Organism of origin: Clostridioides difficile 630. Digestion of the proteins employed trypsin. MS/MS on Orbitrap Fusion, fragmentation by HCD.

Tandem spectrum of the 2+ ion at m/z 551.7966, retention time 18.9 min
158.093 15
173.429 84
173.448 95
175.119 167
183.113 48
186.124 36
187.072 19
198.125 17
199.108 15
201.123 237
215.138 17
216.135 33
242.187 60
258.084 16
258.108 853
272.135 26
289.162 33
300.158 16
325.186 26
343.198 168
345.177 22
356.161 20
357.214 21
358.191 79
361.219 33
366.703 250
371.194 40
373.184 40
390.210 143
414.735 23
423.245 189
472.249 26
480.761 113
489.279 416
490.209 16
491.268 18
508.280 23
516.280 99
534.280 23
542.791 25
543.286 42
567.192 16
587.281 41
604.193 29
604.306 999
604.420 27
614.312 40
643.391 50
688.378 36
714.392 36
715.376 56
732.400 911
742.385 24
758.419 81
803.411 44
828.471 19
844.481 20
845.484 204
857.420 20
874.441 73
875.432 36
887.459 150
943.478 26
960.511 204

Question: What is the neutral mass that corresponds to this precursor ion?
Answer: From (m/z − 1.00728) × 2 we get 1101.579 Da.

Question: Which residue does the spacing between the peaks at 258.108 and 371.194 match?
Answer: Delta = 113.086; match: leucine or isoleucine (L/I) (residue mass 113.084).

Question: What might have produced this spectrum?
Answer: AADIKDVTNR
Conf.: 0.99
Not ruled out: none

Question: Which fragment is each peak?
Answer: 158.09 = y1-NH3, 175.12 = y1, 183.11 = VT-H2O internal, 187.07 = AD internal, 201.12 = VT internal, 242.19 = IK internal, 258.11 = b3, 272.14 = y2-NH3, 289.16 = y2, 300.16 = ADI internal, 343.20 = a4, 357.21 = DIK internal, 358.19 = y6-NH3^2+, 366.70 = y6^2+, 371.19 = b4, 373.18 = y3-NH3, 390.21 = y3, 414.74 = y7-NH3^2+, 423.25 = y7^2+, 472.25 = y4-NH3, 480.76 = y8^2+, 489.28 = y4, 516.28 = y9^2+, 542.79 = precursor-H2O^2+, 543.29 = precursor-NH3^2+, 587.28 = y5-NH3, 604.31 = y5, 614.31 = b6, 714.39 = y6-H2O, 715.38 = y6-NH3, 732.40 = y6, 845.48 = y7, 943.48 = y8-NH3, 960.51 = y8

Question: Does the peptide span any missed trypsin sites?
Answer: The chain stayed uncut after K5, which makes 1.

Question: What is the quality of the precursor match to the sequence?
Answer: We calculate m/z 551.7962, so the error is +0.7 ppm.